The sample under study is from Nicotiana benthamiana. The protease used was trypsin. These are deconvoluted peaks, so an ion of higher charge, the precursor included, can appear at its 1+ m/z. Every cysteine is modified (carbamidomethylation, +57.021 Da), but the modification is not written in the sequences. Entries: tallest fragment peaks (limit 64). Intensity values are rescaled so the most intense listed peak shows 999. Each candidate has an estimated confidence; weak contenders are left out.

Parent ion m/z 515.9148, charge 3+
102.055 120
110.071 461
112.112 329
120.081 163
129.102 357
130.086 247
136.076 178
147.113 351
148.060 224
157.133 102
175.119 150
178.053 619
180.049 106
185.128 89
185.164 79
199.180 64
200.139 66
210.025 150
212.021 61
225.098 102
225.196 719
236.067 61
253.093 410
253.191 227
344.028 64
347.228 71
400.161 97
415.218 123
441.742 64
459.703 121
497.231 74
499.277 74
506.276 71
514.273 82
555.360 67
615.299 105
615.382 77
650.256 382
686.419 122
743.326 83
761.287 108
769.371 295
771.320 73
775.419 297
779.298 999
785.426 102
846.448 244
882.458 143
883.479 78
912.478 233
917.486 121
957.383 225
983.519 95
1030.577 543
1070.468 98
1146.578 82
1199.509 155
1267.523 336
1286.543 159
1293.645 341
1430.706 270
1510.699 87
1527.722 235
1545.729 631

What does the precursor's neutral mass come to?
M = (m/z − 1.00728) × 3 = 1544.723 Da.

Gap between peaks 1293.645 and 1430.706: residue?
With a residue mass of 137.059, histidine (H) matches the gap of 137.061.

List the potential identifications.
  DHFYAHGEIESIK 0.99

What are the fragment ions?
102.055 → Imm-E
110.071 → Imm-H
120.081 → Imm-F
129.102 → y1-H2O+
130.086 → y1-NH3+
136.076 → Imm-Y
147.113 → y1+
225.098 → a2+
253.093 → b2+
347.228 → y3+
400.161 → b3+
743.326 → a6+
771.320 → b6+
775.419 → y7+
912.478 → y8+
957.383 → b8+
983.519 → y9+
1070.468 → b9+
1146.578 → y10+
1199.509 → b10+
1286.543 → b11+
1293.645 → y11+
1430.706 → y12+
1545.729 → precursor+

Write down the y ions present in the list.
y1, y3, y7, y8, y9, y10, y11 and y12.